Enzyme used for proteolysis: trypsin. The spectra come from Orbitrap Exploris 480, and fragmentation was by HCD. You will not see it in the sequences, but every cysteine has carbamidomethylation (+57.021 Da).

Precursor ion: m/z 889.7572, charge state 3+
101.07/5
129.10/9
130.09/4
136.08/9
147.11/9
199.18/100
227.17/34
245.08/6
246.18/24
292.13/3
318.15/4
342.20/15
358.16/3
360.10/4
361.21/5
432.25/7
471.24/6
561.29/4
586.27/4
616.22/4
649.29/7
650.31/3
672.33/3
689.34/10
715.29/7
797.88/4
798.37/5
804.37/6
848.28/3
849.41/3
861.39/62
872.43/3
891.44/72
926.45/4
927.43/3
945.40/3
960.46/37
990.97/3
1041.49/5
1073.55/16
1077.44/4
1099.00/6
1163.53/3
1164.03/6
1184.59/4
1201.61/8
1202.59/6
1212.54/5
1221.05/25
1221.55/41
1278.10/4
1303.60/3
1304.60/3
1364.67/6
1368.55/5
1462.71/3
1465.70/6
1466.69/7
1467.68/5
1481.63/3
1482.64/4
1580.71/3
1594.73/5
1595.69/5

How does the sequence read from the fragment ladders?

The precursor appears at m/z 889.7572 with charge 3+; its neutral mass is 2666.250 Da.

For the y series, read from the C-terminus and start from water plus a proton (19.018):
y1 147.11: +128.09 = K
y2 246.18: +99.07 = V
y3 361.21: +115.03 = D
y4 432.25: +71.04 = A
y5 561.29: +129.04 = E
y6 689.34: +128.05 = Q
y7 804.37: +115.03 = D
y8 861.39: +57.02 = G
y9 960.46: +99.07 = V
y10 1073.55: +113.09 = L/I
y11 1201.61: +128.06 = Q
y12 1364.67: +163.06 = Y
y13 1465.70: +101.03 = T
Gap from the last y ion to MH+: 1201.56 = an open gap

b ladder, read from the N-terminal end, beginning with a proton (1.007):
b2 227.17: +226.16 = a mass that would fit L/I + L/I
b3 342.20: +115.03 = D
b4 471.24: +129.04 = E
b5 586.27: +115.03 = D
b(n) 945.40: +359.13 = an open gap

The complement of y 1465.70 lies 257.16 from b 945.40: perhaps R + T (order unknown)

Together the steps give [gap 226.16]DED[gap 359.13][gap 257.16]TYQLVGDQEADVK, with each open stretch written as its mass. Mass does not tell L from I, so L stands for either.

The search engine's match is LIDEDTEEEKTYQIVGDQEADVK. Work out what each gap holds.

- LI: calculated 226.168, observed 226.16
- TEE: calculated 359.133, observed 359.13
- EK: calculated 257.138, observed 257.16
The peptide's calculated mass is 2666.245 Da.

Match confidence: 99%
Peak identities: imm. Q = 101.07 | y1-H2O = 129.10 | y1-NH3 = 130.09 | imm. Y = 136.08 | y1 = 147.11 | a2 = 199.18 | b2 = 227.17 | int. DE = 245.08 | y2 = 246.18 | int. YQ = 292.13 | b3 = 342.20 | int. IDE = 358.16 | int. DED = 360.10 | y3 = 361.21 | y4 = 432.25 | b4 = 471.24 | y5 = 561.29 | b5 = 586.27 | y6 = 689.34 | y7 = 804.37 | y8 = 861.39 | y16++ = 926.45 | b8 = 945.40 | y9 = 960.46 | y17++ = 990.97 | y18++ = 1041.49 | y10 = 1073.55 | y19++ = 1099.00 | y20++ = 1163.53 | y20++ 13C = 1164.03 | y11-NH3 = 1184.59 | y11 = 1201.61 | y21-NH3++ = 1212.54 | y21++ = 1221.05 | y21++ 13C = 1221.55 | y12 = 1364.67 | y13 = 1465.70